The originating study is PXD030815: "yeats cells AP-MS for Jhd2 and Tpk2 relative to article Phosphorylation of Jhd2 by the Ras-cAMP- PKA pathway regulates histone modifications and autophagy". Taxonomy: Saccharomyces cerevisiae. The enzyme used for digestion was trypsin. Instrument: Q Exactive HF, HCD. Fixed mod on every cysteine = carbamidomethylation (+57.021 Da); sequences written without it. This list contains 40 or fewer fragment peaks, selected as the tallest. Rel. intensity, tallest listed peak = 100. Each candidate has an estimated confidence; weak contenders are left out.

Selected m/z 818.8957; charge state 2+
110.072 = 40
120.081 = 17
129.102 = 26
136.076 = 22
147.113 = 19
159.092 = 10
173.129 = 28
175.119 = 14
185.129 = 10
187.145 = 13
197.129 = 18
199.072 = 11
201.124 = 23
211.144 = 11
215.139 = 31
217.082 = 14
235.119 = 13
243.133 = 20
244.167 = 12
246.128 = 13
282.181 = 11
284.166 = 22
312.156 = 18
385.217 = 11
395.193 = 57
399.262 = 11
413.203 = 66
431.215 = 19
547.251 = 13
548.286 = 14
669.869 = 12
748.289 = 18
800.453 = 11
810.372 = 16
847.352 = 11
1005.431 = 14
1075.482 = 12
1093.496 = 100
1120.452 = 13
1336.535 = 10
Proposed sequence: ESITIPADFDYTHK (99%)
Mods: none; Monoisotopic mass: 1635.7781 Da; Bond coverage: 7 of 13; Taxon: Saccharomyces cerevisiae; Precursor neutral mass: 1635.777 Da; Residues the ladder does not order: E1-S2, I3-T4, P6-D8, F9-D10, T12-H13
Fragment annotation:
110.072 = 40 "imm H"
120.081 = 17 "imm F"
129.102 = 26 "y1-H2O"
136.076 = 22 "imm Y"
147.113 = 19 "y1"
159.092 = 10 "unknown"
173.129 = 28 "int. SI-CO"
175.119 = 14 "unknown"
185.129 = 10 "unknown"
187.145 = 13 "int. IT-CO"
197.129 = 18 "int. IT-H2O"
199.072 = 11 "b2-H2O"
201.124 = 23 "int. SI"
211.144 = 11 "int. IP"
215.139 = 31 "int. IT"
217.082 = 14 "b2"
235.119 = 13 "unknown"
243.133 = 20 "unknown"
244.167 = 12 "unknown"
246.128 = 13 "unknown"
282.181 = 11 "int. IPA"
284.166 = 22 "unknown"
312.156 = 18 "b3-H2O"
385.217 = 11 "y3"
395.193 = 57 "unknown"
399.262 = 11 "unknown"
413.203 = 66 "b4-H2O"
431.215 = 19 "b4"
547.251 = 13 "y9^2+"
548.286 = 14 "y4"
669.869 = 12 "unknown"
748.289 = 18 "unknown"
800.453 = 11 "unknown"
810.372 = 16 "y6"
847.352 = 11 "unknown"
1005.431 = 14 "unknown"
1075.482 = 12 "y9-H2O"
1093.496 = 100 "y9"
1120.452 = 13 "unknown"
1336.535 = 10 "unknown"